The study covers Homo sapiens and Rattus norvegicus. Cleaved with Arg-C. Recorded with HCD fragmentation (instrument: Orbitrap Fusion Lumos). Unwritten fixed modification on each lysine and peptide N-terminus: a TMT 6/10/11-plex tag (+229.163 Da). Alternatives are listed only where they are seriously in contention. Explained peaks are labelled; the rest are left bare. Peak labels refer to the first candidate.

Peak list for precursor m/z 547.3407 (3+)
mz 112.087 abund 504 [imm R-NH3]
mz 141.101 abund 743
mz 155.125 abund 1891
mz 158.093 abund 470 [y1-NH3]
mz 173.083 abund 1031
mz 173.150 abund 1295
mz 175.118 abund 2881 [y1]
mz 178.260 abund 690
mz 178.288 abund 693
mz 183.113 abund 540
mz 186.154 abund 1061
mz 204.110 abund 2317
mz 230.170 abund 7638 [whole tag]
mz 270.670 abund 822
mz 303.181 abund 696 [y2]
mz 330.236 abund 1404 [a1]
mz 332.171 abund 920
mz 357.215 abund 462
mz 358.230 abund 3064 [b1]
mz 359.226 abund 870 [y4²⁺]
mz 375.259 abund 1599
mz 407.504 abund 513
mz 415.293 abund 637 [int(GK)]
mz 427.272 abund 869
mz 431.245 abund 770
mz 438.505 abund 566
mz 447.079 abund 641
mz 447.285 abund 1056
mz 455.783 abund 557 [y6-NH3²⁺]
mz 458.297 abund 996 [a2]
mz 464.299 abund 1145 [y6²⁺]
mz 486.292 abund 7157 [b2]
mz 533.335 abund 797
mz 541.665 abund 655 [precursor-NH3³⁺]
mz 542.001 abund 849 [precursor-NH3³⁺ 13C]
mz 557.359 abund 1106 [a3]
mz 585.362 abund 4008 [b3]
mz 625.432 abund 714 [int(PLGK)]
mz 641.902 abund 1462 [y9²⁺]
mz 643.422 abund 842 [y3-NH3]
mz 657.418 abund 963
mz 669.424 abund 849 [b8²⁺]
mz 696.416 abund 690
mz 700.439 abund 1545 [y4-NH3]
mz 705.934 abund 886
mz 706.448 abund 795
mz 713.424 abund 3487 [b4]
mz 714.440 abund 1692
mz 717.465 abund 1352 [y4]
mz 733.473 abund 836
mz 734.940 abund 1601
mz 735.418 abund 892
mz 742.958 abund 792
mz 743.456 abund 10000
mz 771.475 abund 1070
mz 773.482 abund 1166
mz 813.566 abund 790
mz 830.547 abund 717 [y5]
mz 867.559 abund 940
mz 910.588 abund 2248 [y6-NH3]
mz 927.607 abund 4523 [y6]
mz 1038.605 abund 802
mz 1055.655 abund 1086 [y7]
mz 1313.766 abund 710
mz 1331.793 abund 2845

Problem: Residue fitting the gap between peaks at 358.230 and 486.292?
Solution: With a residue mass of 128.059, glutamine (Q) matches the gap of 128.062.

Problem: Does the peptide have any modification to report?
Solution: No, none.

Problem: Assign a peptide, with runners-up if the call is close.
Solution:
1) QQVQPLGKQR, 0.99

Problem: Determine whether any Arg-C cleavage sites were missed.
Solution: The peptide contains none.

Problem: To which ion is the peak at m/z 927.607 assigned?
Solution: For m/z 927.607, the assignment is y6: the last 6 residues (PLGKQR), charge 1+.